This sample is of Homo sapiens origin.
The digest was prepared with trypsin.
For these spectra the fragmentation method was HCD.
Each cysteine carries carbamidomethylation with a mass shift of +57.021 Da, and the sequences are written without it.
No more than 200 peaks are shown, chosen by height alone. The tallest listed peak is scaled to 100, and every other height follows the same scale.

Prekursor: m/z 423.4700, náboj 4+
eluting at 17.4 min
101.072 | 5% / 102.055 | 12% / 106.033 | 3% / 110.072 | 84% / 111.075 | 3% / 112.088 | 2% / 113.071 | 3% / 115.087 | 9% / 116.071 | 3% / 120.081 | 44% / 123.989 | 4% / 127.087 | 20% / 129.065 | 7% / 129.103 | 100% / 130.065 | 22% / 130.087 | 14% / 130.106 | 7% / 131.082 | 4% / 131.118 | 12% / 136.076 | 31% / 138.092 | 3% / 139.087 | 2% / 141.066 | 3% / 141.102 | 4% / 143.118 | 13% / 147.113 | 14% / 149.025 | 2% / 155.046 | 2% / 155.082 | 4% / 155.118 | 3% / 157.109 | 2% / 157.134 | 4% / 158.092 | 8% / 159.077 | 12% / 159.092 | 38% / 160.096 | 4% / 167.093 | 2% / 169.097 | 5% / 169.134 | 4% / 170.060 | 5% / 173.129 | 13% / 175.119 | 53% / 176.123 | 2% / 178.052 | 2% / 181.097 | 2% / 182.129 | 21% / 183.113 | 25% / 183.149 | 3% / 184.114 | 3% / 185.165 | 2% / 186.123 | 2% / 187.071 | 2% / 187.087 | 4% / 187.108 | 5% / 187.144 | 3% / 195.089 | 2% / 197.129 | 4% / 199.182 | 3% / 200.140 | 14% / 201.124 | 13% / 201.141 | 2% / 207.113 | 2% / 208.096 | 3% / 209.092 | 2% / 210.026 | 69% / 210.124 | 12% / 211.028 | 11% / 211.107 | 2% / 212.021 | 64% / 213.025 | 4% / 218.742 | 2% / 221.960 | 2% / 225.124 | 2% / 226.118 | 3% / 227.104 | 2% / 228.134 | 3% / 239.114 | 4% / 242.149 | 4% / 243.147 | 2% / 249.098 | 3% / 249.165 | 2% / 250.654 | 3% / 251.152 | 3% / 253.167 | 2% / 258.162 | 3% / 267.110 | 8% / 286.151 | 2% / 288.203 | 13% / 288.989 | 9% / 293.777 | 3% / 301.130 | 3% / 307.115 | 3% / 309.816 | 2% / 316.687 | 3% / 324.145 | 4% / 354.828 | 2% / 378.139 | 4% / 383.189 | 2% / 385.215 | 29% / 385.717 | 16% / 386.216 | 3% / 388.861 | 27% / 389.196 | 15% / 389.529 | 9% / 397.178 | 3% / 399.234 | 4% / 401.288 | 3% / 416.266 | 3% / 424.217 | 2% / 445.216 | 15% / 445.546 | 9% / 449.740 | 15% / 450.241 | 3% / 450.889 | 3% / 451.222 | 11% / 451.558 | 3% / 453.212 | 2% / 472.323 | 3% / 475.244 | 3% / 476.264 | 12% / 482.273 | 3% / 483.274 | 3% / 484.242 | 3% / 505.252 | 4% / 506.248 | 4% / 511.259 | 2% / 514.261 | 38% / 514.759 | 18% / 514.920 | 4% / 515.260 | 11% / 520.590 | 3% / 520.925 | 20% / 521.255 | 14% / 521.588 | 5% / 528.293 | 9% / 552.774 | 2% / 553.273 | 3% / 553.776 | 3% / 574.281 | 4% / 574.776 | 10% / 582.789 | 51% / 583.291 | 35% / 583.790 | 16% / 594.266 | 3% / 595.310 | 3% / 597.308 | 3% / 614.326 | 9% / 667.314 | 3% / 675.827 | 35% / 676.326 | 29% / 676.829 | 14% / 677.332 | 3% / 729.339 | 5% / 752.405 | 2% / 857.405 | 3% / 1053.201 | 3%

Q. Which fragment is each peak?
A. 175.119 (y1); 288.203 (y2); 210.124 (y3++); 476.264 (y4); 316.687 (y5++); 385.215 (y6++); 449.740 (y7++); 514.261 (y8++); 582.789 (y9++); 388.861 (y9+++); 675.827 (y10++); 450.889 (y10+++); 242.149 (b2); 506.248 (b12+++); 157.109 (y1-H2O); 158.092 (y1-NH3); 752.405 (y6-NH3); 505.252 (y8-H2O++); 574.281 (y9-NH3++); 667.314 (y10-NH3++); 225.124 (b2-NH3); 453.212 (b7-NH3++); 101.072 (Imm-Q); 102.055 (Imm-E); 110.072 (Imm-H); 112.088 (Imm-R-NH3); 159.092 (Imm-W); 111.075 (Imm-H M+1); 160.096 (Imm-W M+1); 176.123 (y1 M+1); 385.717 (y6++ M+1); 386.216 (y6++ M+2); 389.196 (y9+++ M+1); 389.529 (y9+++ M+2); 450.241 (y7++ M+1); 514.759 (y8++ M+1); 515.260 (y8++ M+2); 583.291 (y9++ M+1); 583.790 (y9++ M+2); 676.326 (y10++ M+1); 676.829 (y10++ M+2); 677.332 (y10++ M+3)

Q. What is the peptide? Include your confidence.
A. IQVWHEEHRGMLR
Match confidence: secure, 99%
Alternatives: none

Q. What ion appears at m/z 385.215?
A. The peak at m/z 385.215 is the ion y6++, which here means the last 6 residues (HRGMLR), charge 2+.